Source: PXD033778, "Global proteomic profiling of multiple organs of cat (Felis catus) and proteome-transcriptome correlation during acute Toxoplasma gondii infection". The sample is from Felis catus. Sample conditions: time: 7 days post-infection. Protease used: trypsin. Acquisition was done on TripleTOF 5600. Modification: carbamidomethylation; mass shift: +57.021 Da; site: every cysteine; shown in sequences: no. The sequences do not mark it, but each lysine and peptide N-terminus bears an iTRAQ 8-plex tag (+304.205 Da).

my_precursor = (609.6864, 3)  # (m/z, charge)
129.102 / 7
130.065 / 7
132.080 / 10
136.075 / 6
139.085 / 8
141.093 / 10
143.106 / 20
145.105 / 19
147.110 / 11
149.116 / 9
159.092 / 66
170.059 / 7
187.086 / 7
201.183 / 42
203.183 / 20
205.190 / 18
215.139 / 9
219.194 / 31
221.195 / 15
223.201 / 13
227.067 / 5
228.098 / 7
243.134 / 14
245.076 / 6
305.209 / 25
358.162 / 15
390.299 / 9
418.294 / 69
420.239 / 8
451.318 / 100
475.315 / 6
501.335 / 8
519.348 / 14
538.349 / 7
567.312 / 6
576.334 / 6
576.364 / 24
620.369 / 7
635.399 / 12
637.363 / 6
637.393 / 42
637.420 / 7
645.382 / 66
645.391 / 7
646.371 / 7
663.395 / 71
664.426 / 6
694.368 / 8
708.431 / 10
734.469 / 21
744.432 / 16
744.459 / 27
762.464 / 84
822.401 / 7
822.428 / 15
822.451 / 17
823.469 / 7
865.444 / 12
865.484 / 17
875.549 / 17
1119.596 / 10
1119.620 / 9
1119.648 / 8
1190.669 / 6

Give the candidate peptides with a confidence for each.
LTGSVLEDAWK, probability 0.99

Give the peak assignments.
451.318: y1, 762.464: b5, 663.395: b4, 418.294: b1, 159.092: imm W, 637.393: y2, 744.459: b5-H2O, 576.364: b3, 734.469: a5, 875.549: b6, 358.162: LED internal, 519.348: b2, 243.134: LE internal, 635.399: a4, 708.431: y3, 390.299: a1, 1119.620: b8, 215.139: LE-CO internal, 501.335: b2-H2O, 620.369: y2-NH3, 823.469: y4, 645.391: b4-H2O, 245.076: ED internal, 1190.669: b9, 227.067: ED-H2O internal

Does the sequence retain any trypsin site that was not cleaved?
Missed sites: 0.

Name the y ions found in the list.
y1, y2, y3 and y4.

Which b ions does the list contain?
b1, b2, b3, b4, b5, b6, b8 and b9.

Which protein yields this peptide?
MIF4G domain-containing protein (PAIP1, A0ABI7ZJK7), residues 246 to 256.